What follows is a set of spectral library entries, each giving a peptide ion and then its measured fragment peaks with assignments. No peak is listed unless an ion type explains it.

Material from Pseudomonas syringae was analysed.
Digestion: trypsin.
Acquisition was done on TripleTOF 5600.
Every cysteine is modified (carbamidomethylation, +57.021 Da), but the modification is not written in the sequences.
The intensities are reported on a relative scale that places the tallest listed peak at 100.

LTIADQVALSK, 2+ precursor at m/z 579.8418
187.14 , 30.5 (a2); 197.13 , 12.8 (b2-H2O);
215.14 , 39.8 (b2); 234.14 , 12.7 (y2);
244.09 , 6.9 (int(DQ)); 300.15 , 6.8 (int(IAD));
310.21 , 18.8 (b3-H2O); 315.13 , 8.2 (int(ADQ));
328.22 , 5.0 (b3); 347.23 , 7.2 (y3);
399.26 , 4.9 (b4); 414.20 , 11.3 (int(ADQV));
418.27 , 18.3 (y4); 514.30 , 5.4 (b5);
517.34 , 16.1 (y5); 628.37 , 7.4 (y6-NH3);
645.40 , 13.8 (y6); 760.42 , 57.0 (y7);
794.44 , 4.3 (b8-H2O); 812.46 , 16.9 (b8);
831.47 , 46.3 (y8); 925.54 , 7.1 (b9);
944.54 , 100.0 (y9); 1027.58 , 4.5 (y10-H2O);
1045.60 , 31.6 (y10); 1158.67 , 28.3 (parent)
Confidence: very high, 99%

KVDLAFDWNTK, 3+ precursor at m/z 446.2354
120.08 , 54.7 (F immonium); 248.16 , 27.0 (y2);
343.20 , 11.7 (b3); 362.21 , 16.7 (y3);
428.29 , 21.9 (a4); 456.28 , 66.2 (b4);
517.21 , 8.8 (int(DWNT)); 527.32 , 100.0 (b5);
548.29 , 42.6 (y4); 646.27 , 17.2 (y5-NH3);
663.31 , 84.0 (y5); 792.37 , 8.4 (y6-H2O);
810.38 , 44.8 (y6)
Confidence: very high, 99%

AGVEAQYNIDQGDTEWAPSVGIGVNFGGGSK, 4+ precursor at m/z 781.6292
159.09 , 33.5 (W immonium); 185.09 , 10.2 (int(PS));
228.14 , 16.7 (b3); 348.19 , 14.4 (y4);
357.18 , 12.8 (b4); 405.21 , 40.1 (y5);
552.28 , 28.1 (y6); 556.27 , 37.3 (b6);
666.33 , 68.7 (y7); 702.31 , 14.0 (b7-NH3);
719.35 , 38.3 (b7); 816.34 , 12.9 (b8-NH3);
822.42 , 100.0 (y9); 833.39 , 15.5 (b8);
929.44 , 10.3 (b9-NH3); 946.46 , 33.4 (b9);
974.49 , 9.6 (y11-H2O); 992.51 , 76.5 (y11);
1061.51 , 27.6 (b10); 1091.58 , 26.8 (y12);
1178.63 , 18.2 (y13); 1189.53 , 11.4 (b11);
1275.67 , 38.6 (y14); 1346.70 , 10.2 (y15);
1591.69 , 17.8 (b15)
Confidence: high, 95%

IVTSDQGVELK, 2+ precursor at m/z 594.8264
185.16 , 90.9 (a2); 213.16 , 100.0 (b2);
260.20 , 17.9 (y2); 286.14 , 15.7 (int(GVE));
314.20 , 30.8 (b3); 389.24 , 17.8 (y3);
545.34 , 36.2 (y5); 585.81 , 41.9 (parent-H2O++);
656.37 , 26.8 (y6-NH3); 673.39 , 36.6 (y6);
788.40 , 30.4 (y7); 800.42 , 20.8 (b8);
875.46 , 78.8 (y8); 929.47 , 17.8 (b9);
958.48 , 20.8 (y9-H2O); 976.49 , 18.1 (y9);
1057.55 , 20.8 (y10-H2O); 1075.57 , 72.5 (y10)
Confidence: very high, 99%